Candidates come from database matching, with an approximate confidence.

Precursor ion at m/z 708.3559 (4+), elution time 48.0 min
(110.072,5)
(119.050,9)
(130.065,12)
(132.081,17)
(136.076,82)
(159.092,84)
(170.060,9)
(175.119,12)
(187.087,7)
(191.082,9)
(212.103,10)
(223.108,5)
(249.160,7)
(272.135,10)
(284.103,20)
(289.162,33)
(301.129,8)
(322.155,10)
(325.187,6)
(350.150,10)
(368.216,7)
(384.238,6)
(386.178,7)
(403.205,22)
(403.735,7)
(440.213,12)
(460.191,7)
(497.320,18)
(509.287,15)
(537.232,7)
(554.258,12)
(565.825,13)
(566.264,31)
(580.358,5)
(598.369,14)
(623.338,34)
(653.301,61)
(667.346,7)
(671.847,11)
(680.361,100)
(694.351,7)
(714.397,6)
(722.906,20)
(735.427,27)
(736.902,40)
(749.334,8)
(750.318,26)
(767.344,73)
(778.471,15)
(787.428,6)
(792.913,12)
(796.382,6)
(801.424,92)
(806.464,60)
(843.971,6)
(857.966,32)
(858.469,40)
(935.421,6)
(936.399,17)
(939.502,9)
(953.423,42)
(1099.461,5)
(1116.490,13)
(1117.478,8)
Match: RNIITHAPNLDNIELYWNSYNNR, secure
Modified residues: none
Molecular formula: C125H188N38O38
Precursor error: -0.1 ppm
Matched intensity: 88%
Cleavages seen: 19 of 22
Measured neutral mass: 2829.394 Da
Annotated peaks: [(110.07, "imm. H"), (136.08, "imm. Y"), (159.09, "imm. W"), (175.12, "y1"), (212.10, "int PN"), (249.16, "b4^2"), (272.14, "y2-NH3"), (289.16, "y2"), (301.13, "int WN"), (322.16, "int YW-CO"), (325.19, "int PNL"), (350.15, "int YW"), (368.22, "b6^2"), (384.24, "b3"), (386.18, "y3-NH3"), (403.21, "y3"), (403.74, "b7^2"), (440.21, "int PNLD"), (497.32, "b4"), (509.29, "b9^2"), (554.26, "int PNLDN"), (565.83, "b10^2"), (566.26, "y4"), (580.36, "b5-H2O"), (598.37, "b5"), (623.34, "b11^2"), (653.30, "y5"), (667.35, "int PNLDNI"), (671.85, "b12-NH3^2"), (680.36, "b12^2"), (735.43, "b6"), (736.90, "b13^2"), (749.33, "y6-H2O"), (750.32, "y6-NH3"), (767.34, "y6"), (778.47, "a7"), (792.91, "b14-NH3^2"), (801.42, "b14^2"), (806.46, "b7"), (857.97, "b15^2"), (858.47, "b15^2 13C"), (935.42, "y7-H2O"), (936.40, "y7-NH3"), (939.50, "b16^2"), (953.42, "y7"), (1099.46, "y8-NH3"), (1116.49, "y8")]

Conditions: The specimen is from Homo sapiens. Frag. method: HCD.